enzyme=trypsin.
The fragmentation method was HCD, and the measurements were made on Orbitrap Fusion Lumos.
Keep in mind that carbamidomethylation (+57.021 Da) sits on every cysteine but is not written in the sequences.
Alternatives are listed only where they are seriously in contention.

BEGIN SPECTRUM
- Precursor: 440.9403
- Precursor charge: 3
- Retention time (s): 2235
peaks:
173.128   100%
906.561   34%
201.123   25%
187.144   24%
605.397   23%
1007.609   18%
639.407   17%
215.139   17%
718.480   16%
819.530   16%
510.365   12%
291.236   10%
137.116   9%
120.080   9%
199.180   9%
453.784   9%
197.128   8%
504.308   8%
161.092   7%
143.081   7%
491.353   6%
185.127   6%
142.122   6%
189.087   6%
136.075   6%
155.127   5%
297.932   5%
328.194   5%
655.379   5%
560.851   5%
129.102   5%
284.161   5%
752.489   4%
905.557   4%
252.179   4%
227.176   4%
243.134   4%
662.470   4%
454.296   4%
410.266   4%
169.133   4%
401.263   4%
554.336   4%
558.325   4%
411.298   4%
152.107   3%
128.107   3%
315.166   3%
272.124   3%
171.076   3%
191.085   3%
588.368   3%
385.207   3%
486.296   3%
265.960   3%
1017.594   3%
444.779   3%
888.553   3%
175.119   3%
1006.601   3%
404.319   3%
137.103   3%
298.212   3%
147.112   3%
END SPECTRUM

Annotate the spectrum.
155.13 [y(1)+ +K(+8.01)]; 291.24 [y(2)+ +K(+8.01)]; 404.32 [y(3)+ +I]; 491.35 [y(4)+ +S]; 605.40 [y(5)+ +N]; 718.48 [y(6)+ +I]; 819.53 [y(7)+ +T]; 410.27 [y(7)++]; 906.56 [y(8)+ +S]; 453.78 [y(8)++]; 1007.61 [y(9)+ +T]; 504.31 [y(9)++]; 560.85 [y(10)++ +L]; 201.12 [b(2)+ +SL]; 137.12 [y(1)-H2O+]; 588.37 [y(5)-NH3+]; 401.26 [y(7)-H2O++]; 888.55 [y(8)-H2O+]; 444.78 [y(8)-H2O++]; 173.13 [a(2)+]; 161.09 [int. TS-CO]; 171.08 [int. TS-H2O]; 187.14 [int. LT-CO]; 189.09 [int. TS]; 197.13 [int. LT-H2O]; 199.18 [int. LL-CO]; 215.14 [int. LT]; 227.18 [int. LL]; 315.17 [int. INS]

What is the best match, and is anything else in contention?
#1 SLLTSTINSIK(+8.01)K(+8.01) (confidence 99%)

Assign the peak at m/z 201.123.
m/z 201.123 is due to b(2)+, that is, the first 2 residues (SL), charge 1+.

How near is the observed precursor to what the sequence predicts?
The mass error is -0.3 ppm, as the calculated m/z is 440.9404.

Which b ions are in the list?
b2.